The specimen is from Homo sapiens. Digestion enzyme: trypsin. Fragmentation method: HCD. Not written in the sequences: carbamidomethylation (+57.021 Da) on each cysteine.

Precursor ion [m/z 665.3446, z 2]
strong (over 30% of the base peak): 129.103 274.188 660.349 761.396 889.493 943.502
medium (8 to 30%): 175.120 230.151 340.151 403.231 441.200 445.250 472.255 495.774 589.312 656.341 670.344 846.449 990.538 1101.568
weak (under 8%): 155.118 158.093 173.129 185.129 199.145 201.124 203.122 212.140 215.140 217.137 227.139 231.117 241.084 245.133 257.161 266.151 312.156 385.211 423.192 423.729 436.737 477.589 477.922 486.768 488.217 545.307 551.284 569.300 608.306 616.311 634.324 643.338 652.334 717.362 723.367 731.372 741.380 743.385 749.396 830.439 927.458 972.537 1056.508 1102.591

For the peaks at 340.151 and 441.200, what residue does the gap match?
The gap is 101.049, which matches threonine (T), residue mass 101.048.

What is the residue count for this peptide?
A total of 11 residues.

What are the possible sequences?
(pyro)-QEVTKTAWEVR (secure)

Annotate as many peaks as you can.
761.40 y6 | 660.35 y5 | 274.19 y2 | 889.49 y7 | 230.15 internal TK | 589.31 y4 | 656.34 prec-H2O 2+ | 990.54 y8 | 175.12 y1 | 441.20 b4 | 495.77 y8 2+ | 445.25 y7 2+ | 670.34 b6 | 403.23 y3 | 340.15 b3 | 312.16 a3 | 201.12 internal VT | 743.39 y6-H2O | 545.31 y9 2+ | 652.33 b6-H2O | 212.14 internal TK-H2O | 423.19 b4-H2O | 486.77 y8-H2O 2+ | 1056.51 b9 | 551.28 b5-H2O | 173.13 internal VT-CO | 741.38 b7 | 436.74 y7-NH3 2+ | 723.37 b7-H2O | 257.16 y2-NH3 | 927.46 b8 | 488.22 internal TAWE | 569.30 b5 | 241.08 b2 | 972.54 y8-H2O | 158.09 y1-NH3